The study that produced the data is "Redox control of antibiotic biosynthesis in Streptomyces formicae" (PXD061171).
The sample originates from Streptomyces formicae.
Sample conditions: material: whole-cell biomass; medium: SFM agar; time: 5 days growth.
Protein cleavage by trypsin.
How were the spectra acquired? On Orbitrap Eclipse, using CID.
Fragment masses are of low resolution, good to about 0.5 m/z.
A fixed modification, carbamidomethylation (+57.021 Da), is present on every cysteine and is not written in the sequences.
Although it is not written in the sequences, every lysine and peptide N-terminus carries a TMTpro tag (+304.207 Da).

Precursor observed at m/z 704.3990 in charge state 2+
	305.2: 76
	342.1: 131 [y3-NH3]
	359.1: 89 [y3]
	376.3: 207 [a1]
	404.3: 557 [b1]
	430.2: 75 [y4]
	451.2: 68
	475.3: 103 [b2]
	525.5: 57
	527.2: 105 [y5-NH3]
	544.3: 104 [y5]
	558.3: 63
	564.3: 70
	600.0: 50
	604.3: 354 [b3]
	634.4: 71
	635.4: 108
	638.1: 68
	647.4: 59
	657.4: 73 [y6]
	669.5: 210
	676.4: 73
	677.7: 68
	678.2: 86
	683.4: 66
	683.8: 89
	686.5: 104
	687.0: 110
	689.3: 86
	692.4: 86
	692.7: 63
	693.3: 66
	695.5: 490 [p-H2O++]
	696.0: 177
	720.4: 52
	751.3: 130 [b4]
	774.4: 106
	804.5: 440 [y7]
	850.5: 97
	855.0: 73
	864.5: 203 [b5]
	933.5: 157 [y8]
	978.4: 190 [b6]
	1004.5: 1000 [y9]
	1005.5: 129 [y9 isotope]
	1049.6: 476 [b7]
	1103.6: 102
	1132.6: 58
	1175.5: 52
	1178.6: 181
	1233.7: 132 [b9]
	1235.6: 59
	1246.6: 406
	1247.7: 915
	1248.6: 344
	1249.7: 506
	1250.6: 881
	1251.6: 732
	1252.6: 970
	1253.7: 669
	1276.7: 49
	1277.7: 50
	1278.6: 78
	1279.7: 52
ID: VAEFINAPSR
Match confidence: 99%
Not ruled out: none in contention
Calculated mass: 1406.7843 Da | Mass error: -0.6 ppm | Intensity explained: 38% | From protein: cysteine desulfurase (KY5_1842c, A0A291Q4Z5) | Residues: 82-91 | Neutral mass: 1406.783 Da | Stretches of unproven order: P8-S9